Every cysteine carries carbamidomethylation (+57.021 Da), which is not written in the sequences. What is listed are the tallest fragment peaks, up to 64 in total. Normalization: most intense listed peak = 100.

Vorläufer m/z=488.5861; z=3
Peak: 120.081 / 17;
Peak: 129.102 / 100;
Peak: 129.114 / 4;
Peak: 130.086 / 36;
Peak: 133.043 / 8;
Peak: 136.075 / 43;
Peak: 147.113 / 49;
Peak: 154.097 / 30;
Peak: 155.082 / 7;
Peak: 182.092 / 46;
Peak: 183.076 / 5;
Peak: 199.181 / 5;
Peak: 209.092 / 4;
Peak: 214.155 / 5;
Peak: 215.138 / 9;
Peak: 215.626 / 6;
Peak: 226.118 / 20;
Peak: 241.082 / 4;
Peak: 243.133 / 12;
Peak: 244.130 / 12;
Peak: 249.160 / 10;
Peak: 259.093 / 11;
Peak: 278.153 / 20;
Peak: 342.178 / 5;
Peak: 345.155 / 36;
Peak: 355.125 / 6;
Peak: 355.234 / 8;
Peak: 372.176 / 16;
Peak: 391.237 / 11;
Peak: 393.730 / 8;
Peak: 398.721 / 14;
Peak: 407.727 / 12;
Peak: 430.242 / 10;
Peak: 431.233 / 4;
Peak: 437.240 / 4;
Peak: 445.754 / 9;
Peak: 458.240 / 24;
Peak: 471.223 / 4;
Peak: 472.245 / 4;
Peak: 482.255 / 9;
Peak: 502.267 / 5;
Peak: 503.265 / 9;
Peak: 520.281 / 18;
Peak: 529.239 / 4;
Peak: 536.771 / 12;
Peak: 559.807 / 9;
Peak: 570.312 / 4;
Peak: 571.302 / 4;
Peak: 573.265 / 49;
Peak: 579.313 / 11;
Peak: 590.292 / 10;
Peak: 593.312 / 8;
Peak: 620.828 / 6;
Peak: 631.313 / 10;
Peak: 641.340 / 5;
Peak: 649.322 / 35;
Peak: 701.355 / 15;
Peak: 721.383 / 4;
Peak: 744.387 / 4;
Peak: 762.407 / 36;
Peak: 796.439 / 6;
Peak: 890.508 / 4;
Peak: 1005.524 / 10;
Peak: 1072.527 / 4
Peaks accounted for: 147.113 is y1; 278.153 is y2; 391.237 is y3; 520.281 is y4; 649.322 is y5; 762.407 is y6; 890.508 is y7; 445.754 is y7(2+); 1005.524 is y8; 503.265 is y8(2+); 559.807 is y9(2+); 641.340 is y10(2+); 183.076 is b2; 129.102 is y1-H2O; 130.086 is y1-NH3; 502.267 is y4-H2O; 631.313 is y5-H2O; 744.387 is y6-H2O; 437.240 is y7-NH3(2+); 155.082 is a2; 372.176 is int. LEE; 136.075 is Imm-Y
Peptide: (-17.03)-QAYIDKLEELMK
Certainty: almost certain
Formula: C66H106N14O21S; Mass error: -0.9 ppm; Matched intensity: 48%; Backbone bonds with an ion: 10 of 11; From protein: Heat shock protein 105 kDa (Hsph1, Q61699); Protein positions: 687-698; Organism: Mus musculus

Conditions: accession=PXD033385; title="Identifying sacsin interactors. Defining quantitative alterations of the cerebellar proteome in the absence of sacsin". Species listed for the study: Homo sapiens and Mus musculus. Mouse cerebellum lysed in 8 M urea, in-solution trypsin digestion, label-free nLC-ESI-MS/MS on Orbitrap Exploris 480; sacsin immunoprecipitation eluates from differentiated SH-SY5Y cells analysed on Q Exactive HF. Conditions of this sample: strain: C57BL/6; material: cerebellum; genotype: wild type; extract: whole tissue lysate (8 M urea); method: Orbitrap Exploris 480. The proteins were cleaved with trypsin. Method used for fragmentation: HCD.